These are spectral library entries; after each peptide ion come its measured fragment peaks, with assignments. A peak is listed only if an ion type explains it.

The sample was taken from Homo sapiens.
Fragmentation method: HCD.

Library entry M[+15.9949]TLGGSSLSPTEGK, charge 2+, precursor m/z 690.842
129.1028 20 y1-H2O+
147.1131 5 y1+
185.0929 9 b2-CH4SO+
186.1241 10 y2-H2O+
201.1239 6 internal SL
204.1350 12 y2+
221.0963 24 a2+
231.0806 10 b2-H2O+
249.0911 100 b2+
298.1770 5 b3-CH4SO+
315.1675 4 y3-H2O+
328.1518 5 internal PTE
344.1648 12 b3-H2O+
362.1754 29 b3+
513.2694 4 y5-H2O+
531.2791 47 y5+
545.2417 4 b6-H2O+
608.3154 6 y13-H2O++
618.3111 25 y6+
681.8348 6 precursor-H2O++
682.3408 6 precursor-H2O++ M+1
731.3970 10 y7+
818.4280 14 y8+
905.4600 14 y9+
944.4796 4 y10-H2O+
962.4808 17 y10+
1001.4899 6 y11-H2O+
1019.5040 80 y11+
1132.5907 32 y12+
1233.6383 5 y13+
P(correct): 0.99

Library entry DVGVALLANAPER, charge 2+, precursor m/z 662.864
102.0552 16 imm. E
129.1019 26 internal VG-CO
157.0971 8 internal VG
171.1124 7 internal VA
175.1190 14 y1+
185.1279 8 internal AL
187.1075 42 a2+
215.1020 34 b2+
228.1341 18 internal GVA
272.1238 68 b3+
341.2173 7 internal GVAL
343.1967 13 a4+
371.1909 18 b4+
384.1877 9 y3-NH3+
401.2152 16 y3+
442.2285 10 b5+
472.2500 10 y4+
555.3093 9 b6+
586.2914 23 y5+
657.3309 63 y6+
770.4136 63 y7+
883.5008 49 y8+
954.5353 100 y9+
1110.6239 27 y11+
P(correct): 0.99

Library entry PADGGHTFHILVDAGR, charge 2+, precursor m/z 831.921
110.0713 7 imm. H
141.1025 2 a2+
158.0919 2 y1-NH3+
169.0968 2 b2+
175.1189 12 y1+
215.1149 2 y2-NH3+
232.1403 3 y2+
239.1133 3 internal HT
252.1090 4 internal GGH
284.1240 7 b3+
303.1774 100 y3+
341.1485 3 b4+
367.1380 2 internal DGGH
398.1690 2 b5+
401.1743 2 y4-NH3+
418.2044 23 y4+
507.2316 20 a6+
517.2749 18 y5+
535.2266 27 b6+
618.2589 16 b7-H2O+
623.3245 2 b12++
624.3337 4 y11-H2O++
630.3568 45 y6+
633.3379 14 y11++
636.2720 13 b7+
661.8508 3 y12++
662.3561 3 y12++ M+1
681.3605 13 y13-H2O++
690.3613 48 y13++
738.8678 8 y14-H2O++
739.3615 8 y14-NH3++
743.4378 33 y7+
747.8774 23 y14++
765.3347 12 b8-H2O+
822.9152 60 precursor-H2O++
863.4695 2 y8-NH3+
880.4993 49 y8+
920.4051 20 b9+
1027.5691 42 y9+
1033.4802 16 b10+
1128.6176 52 y10+
1146.5674 9 b11+
1245.6416 9 b12+
1265.6772 10 y11+
1342.6566 3 b13-H2O+
1360.6671 34 b13+
P(correct): 0.99

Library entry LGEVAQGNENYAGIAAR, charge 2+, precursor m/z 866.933
136.0757 10 imm. Y
159.0766 8 internal GE-CO
171.1129 24 b2+
175.1189 16 y1+
187.0717 8 internal GE
200.1030 8 internal AQ
246.1569 6 y2+
272.1602 8 a3+
286.1392 17 internal GEV
299.1718 5 internal VAQ
300.1550 53 b3+
317.1930 16 y3+
357.1775 7 internal GEVA
371.2276 12 a4+
381.2125 5 b4-H2O+
399.2233 9 b4+
470.2611 7 b5+
487.2963 17 y5+
558.3344 18 y6+
721.4018 14 y7+
835.4417 24 y8+
964.4836 17 y9+
1078.5247 18 y10+
1135.5472 100 y11+
1246.5780 19 b12+
1263.6051 49 y12+
1334.6416 60 y13+
P(correct): 0.99